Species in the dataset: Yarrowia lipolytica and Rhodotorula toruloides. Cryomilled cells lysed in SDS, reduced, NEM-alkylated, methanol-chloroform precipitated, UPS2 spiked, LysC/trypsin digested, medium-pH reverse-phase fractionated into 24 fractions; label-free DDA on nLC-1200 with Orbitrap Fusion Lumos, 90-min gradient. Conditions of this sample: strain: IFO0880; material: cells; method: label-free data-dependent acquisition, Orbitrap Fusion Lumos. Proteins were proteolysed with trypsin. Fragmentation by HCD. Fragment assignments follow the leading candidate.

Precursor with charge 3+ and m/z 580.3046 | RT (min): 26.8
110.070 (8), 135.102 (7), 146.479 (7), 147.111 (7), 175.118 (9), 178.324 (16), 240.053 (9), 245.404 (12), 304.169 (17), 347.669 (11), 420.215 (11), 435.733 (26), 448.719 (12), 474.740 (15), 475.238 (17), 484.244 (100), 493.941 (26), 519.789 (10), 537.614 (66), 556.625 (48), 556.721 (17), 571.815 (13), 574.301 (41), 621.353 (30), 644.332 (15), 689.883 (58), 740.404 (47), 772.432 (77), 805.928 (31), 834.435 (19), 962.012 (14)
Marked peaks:
147.11,y1 +K
772.43,y7
571.82,y10^2 +VRD
621.35,y11^2 +V
689.88,y12^2 +H
740.40,y13^2 +T
493.94,y13^3
805.93,y14^2 +M
834.44,y15^2 +G
556.63,y15^3
484.24,b9^2
475.24,b9-H2O^2
574.30,prec-H2O^3
110.07,imm(H)
Match: AGMTHVVRDLDRPGSK
Confidence: confident
Not ruled out: nothing close
PTMs: none | Formula: C72H123N25O23S | Calculated monoisotopic mass: 1737.8944 Da | Precursor error: -1.4 ppm | Intensity explained: 66% | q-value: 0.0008 | Order not fixed by the main ion series: V7-D9, L10-S15